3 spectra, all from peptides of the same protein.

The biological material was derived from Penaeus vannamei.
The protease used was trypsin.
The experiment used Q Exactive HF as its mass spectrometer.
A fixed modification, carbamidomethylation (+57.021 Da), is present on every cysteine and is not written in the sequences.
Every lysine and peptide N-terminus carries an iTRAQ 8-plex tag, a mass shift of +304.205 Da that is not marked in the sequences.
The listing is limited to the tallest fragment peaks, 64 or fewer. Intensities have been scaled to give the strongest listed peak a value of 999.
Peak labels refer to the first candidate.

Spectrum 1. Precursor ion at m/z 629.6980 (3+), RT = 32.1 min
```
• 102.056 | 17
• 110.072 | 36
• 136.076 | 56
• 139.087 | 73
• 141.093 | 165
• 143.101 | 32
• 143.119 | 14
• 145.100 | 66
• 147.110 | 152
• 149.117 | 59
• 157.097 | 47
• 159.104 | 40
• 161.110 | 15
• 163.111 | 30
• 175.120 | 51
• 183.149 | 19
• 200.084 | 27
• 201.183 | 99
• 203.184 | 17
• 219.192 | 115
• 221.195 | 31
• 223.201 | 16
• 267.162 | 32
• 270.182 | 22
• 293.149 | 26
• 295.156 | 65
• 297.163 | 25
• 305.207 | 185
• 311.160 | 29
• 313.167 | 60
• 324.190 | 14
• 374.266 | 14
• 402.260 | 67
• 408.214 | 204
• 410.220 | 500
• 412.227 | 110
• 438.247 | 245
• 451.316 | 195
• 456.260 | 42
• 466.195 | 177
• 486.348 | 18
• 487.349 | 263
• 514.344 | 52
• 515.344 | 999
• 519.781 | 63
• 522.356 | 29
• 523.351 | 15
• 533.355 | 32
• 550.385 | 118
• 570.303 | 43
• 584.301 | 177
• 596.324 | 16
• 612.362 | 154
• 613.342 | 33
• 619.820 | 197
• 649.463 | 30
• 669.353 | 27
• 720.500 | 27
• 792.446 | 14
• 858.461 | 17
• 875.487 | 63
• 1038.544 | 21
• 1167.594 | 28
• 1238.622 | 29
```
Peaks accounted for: 451.316 (y1+) | 550.385 (y2+) | 649.463 (y3+) | 720.500 (y4+) | 324.190 (b3++) | 875.487 (b5+) | 438.247 (b5++) | 1038.544 (b6+) | 519.781 (b6++) | 1167.594 (b7+) | 584.301 (b7++) | 1238.622 (b8+) | 619.820 (b8++) | 669.353 (b9++) | 533.355 (y2-NH3+) | 858.461 (b5-NH3+) | 270.182 (int(AVV)) | 102.056 (imm. E) | 136.076 (imm. Y)
What it could be:
* RGEIDYEAVVK: 0.99

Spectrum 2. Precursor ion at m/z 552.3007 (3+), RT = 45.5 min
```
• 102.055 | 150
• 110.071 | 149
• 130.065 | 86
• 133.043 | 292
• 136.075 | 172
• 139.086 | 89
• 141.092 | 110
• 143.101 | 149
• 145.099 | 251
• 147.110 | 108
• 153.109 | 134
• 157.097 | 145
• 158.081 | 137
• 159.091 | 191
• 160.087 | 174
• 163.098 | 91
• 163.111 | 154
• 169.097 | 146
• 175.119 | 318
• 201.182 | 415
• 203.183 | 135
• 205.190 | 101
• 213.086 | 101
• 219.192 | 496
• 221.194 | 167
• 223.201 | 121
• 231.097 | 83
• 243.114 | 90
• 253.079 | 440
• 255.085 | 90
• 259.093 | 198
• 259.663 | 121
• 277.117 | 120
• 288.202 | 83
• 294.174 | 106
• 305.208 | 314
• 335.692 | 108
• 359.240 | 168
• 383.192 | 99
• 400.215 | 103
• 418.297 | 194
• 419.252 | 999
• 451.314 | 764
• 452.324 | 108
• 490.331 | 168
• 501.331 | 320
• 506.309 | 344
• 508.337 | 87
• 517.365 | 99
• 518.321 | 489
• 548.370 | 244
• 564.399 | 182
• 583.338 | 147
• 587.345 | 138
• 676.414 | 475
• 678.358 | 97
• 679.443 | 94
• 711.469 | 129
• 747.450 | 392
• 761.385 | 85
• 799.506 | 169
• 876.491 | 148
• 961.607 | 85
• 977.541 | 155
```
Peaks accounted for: 175.119 (y1+) | 288.202 (y2+) | 359.240 (y3+) | 506.309 (y4+) | 676.414 (y6+) | 747.450 (y7+) | 876.491 (y8+) | 977.541 (y9+) | 419.252 (b1+) | 518.321 (b2+) | 678.358 (b3+) | 761.385 (b4-H2O+) | 490.331 (a2+) | 102.055 (imm. E) | 133.043 (imm. C(cam))
What it could be:
* NVCTEAGLFAIR: 0.99

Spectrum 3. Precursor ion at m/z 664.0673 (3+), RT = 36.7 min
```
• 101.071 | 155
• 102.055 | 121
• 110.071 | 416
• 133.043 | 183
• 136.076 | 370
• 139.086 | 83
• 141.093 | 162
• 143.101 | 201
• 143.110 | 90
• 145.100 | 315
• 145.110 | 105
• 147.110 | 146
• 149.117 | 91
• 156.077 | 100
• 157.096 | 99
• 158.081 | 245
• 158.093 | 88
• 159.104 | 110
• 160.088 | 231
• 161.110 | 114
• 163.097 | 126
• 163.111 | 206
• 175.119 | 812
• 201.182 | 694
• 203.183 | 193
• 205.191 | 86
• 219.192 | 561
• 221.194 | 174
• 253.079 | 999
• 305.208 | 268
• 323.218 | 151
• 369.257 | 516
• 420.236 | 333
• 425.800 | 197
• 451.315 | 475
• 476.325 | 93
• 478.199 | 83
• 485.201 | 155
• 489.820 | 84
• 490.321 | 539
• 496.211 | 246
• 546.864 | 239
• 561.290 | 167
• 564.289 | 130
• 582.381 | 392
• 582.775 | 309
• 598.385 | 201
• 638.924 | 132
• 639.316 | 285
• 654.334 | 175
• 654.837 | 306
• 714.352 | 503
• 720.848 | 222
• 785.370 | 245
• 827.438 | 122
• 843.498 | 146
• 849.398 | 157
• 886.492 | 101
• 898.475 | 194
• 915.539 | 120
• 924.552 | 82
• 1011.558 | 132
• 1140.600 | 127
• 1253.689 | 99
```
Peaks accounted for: 175.119 (y1+) | 714.352 (y6+) | 827.438 (y7+) | 898.475 (y8+) | 1011.558 (y9+) | 1140.600 (y10+) | 1253.689 (y11+) | 369.257 (b1++) | 425.800 (b2++) | 490.321 (b3++) | 546.864 (b4++) | 582.381 (b5++) | 638.924 (b6++) | 158.093 (y1-NH3+) | 101.071 (imm. Q) | 102.055 (imm. E)
What it could be:
* KIEIALPNEQAR: 0.99

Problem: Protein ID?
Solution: Putative 26S protease regulatory subunit 10B (C7M84_019781, A0A423SDT6).

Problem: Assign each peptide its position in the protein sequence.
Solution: KIEIALPNEQAR (285-296), RGEIDYEAVVK (310-320), NVCTEAGLFAIR (332-343).

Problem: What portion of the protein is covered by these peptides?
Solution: Coverage = 35/376 residues = 9%.